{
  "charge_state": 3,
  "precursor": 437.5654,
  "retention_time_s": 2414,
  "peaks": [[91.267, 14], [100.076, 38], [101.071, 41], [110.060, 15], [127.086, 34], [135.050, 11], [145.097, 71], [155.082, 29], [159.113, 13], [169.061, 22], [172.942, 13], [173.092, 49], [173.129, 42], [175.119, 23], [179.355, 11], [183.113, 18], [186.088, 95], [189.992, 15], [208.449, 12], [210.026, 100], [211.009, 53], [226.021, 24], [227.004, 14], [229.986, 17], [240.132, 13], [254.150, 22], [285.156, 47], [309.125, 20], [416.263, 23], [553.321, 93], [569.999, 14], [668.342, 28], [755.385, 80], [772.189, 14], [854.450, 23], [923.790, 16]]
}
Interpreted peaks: {"Imm-Q": 101.071, "a2": 145.097, "b2-H2O": 155.082, "b2": 173.092, "y1": 175.119, "b3-H2O": 254.150, "internal-VGQ": 285.156, "y3": 416.263, "y4": 553.321, "y5": 668.342, "y6": 755.385, "y7": 854.450}
Possible peptides:
  ATVGQVSN[Deamidated]HLQR 99%
Elemental formula: C54H91N19O19; Mass error: +0.4 ppm; Intensity explained: 45%; Bond coverage: 7 of 11; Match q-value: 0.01; Protein: Uncharacterized protein (CHLRE_07g348850v5, A0A2K3DL58); Protein positions: 268-279; Taxon: Chlamydomonas reinhardtii

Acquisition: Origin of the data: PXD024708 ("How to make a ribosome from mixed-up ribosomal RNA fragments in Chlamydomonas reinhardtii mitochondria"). Derived from Chlamydomonas reinhardtii. Protease: trypsin. Instrument of acquisition: Q Exactive.